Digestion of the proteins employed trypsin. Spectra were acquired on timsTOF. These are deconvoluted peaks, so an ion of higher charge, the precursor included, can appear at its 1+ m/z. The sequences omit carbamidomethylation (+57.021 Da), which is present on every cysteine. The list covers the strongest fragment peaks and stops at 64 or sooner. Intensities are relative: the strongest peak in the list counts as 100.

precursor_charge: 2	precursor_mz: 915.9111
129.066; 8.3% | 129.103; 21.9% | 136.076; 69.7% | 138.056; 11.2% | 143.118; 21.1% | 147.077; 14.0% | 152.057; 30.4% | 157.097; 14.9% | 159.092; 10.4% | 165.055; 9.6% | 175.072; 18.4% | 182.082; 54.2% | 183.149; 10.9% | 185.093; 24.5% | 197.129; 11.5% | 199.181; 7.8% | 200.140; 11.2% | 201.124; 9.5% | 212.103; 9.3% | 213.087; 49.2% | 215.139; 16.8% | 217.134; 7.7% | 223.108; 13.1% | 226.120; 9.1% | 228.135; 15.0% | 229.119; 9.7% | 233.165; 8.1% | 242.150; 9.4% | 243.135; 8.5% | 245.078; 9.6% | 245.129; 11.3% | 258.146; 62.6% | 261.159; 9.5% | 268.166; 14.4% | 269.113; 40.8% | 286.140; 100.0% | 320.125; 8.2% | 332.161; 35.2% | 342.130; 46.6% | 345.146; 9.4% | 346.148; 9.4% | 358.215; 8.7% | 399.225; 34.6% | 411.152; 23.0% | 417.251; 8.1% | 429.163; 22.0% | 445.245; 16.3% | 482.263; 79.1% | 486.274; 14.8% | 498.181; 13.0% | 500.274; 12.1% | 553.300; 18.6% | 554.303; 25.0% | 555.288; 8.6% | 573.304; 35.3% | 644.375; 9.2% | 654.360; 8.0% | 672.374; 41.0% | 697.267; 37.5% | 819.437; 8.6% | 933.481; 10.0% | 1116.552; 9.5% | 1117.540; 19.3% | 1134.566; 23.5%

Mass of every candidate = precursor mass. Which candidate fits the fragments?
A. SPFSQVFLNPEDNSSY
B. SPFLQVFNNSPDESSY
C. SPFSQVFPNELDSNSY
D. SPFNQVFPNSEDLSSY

The answer is B, SPFLQVFNNSPDESSY.

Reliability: confident, 99%
Ions assigned: 136.076 Imm-Y; 157.097 a2; 182.082 y1; 185.093 b2; 269.113 y2; 332.161 b3; 342.130 internal PDE; 358.215 internal PFL; 417.251 a4; 429.163 internal SPDE; 445.245 b4; 486.274 internal PFLQ; 555.288 b5-H2O; 573.304 b5; 644.375 a6; 654.360 b6-H2O; 672.374 b6; 697.267 y6; 819.437 b7; 933.481 b8; 1116.552 b10-H2O; 1117.540 b10-NH3; 1134.566 b10